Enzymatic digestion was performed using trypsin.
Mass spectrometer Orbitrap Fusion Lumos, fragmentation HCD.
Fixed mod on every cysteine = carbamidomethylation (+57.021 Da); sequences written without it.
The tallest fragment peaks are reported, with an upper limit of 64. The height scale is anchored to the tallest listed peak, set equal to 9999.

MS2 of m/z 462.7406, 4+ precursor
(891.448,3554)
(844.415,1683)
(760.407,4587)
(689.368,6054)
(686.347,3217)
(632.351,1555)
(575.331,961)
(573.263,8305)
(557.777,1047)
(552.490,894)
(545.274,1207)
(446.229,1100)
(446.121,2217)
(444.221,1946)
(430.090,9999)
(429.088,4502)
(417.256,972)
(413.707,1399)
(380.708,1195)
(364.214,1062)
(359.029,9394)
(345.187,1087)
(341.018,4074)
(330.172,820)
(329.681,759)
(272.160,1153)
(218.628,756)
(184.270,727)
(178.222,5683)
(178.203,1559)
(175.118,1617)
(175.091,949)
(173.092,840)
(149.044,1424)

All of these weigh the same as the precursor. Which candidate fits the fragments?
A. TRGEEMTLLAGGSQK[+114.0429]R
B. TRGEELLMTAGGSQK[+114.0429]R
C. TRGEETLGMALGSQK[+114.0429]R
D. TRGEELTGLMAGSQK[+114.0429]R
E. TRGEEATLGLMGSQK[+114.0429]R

(D)
Looking at matched b and y ions, we get 7 for A, 8 for B, 8 for C, 13 for D and 7 for E.

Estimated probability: 99%
Ion assignments:
b5 573.263
y5 689.368
y6 760.407
y7 891.448
b6 686.347
b4 444.221
b8 844.415
y1 175.118
y4 632.351
b8-H2O++ 413.707
y6++ 380.708
internal LTG 272.160
y7++ 446.229
y5++ 345.187
y2 417.256